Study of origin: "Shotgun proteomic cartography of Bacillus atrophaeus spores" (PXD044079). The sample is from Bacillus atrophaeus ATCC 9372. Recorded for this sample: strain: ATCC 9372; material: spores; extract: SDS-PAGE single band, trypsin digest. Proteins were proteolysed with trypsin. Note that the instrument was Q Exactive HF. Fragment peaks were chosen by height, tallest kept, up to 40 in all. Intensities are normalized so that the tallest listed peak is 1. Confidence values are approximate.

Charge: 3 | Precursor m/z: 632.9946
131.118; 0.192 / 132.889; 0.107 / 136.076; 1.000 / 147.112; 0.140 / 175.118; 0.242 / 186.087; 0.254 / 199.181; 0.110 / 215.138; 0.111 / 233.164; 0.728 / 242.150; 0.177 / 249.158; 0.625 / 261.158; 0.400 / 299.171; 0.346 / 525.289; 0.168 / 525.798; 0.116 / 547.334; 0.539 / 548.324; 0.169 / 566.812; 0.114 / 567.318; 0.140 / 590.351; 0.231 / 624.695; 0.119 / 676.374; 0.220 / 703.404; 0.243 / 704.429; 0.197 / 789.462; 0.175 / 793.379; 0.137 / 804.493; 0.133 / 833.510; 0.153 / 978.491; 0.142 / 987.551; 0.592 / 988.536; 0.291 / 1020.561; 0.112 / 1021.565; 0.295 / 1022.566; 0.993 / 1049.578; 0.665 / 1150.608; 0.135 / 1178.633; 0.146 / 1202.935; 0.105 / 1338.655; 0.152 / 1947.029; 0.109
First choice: FLANIC[Carbamidomethyl]EPYLEPFRK
Conf.: confident
Theoretical neutral mass: 1895.9604 Da
Precursor mass error: +0.8 ppm
Backbone bonds with an ion: 8 of 14
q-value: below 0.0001
Protein match: YlmG (BATR1942_05495, A0ABM5LVY7)
Organism: Bacillus atrophaeus
Measured neutral mass: 1895.962 Da
Stretches of unproven order: F1-L2, A3-I5, P8-Y9, P12-R14
Explained peaks:
131.118; 0.192 none / 132.889; 0.107 none / 136.076; 1.000 immonium Y / 147.112; 0.140 y1 / 175.118; 0.242 none / 186.087; 0.254 none / 199.181; 0.110 none / 215.138; 0.111 none / 233.164; 0.728 a2 / 242.150; 0.177 none / 249.158; 0.625 none / 261.158; 0.400 b2 / 299.171; 0.346 LAN internal / 525.289; 0.168 y8(2+) / 525.798; 0.116 none / 547.334; 0.539 y4 / 548.324; 0.169 none / 566.812; 0.114 none / 567.318; 0.140 none / 590.351; 0.231 none / 624.695; 0.119 none / 676.374; 0.220 y5 / 703.404; 0.243 none / 704.429; 0.197 none / 789.462; 0.175 y6 / 793.379; 0.137 none / 804.493; 0.133 none / 833.510; 0.153 none / 978.491; 0.142 none / 987.551; 0.592 none / 988.536; 0.291 none / 1020.561; 0.112 none / 1021.565; 0.295 none / 1022.566; 0.993 none / 1049.578; 0.665 y8 / 1150.608; 0.135 none / 1178.633; 0.146 y9 / 1202.935; 0.105 none / 1338.655; 0.152 y10 / 1947.029; 0.109 none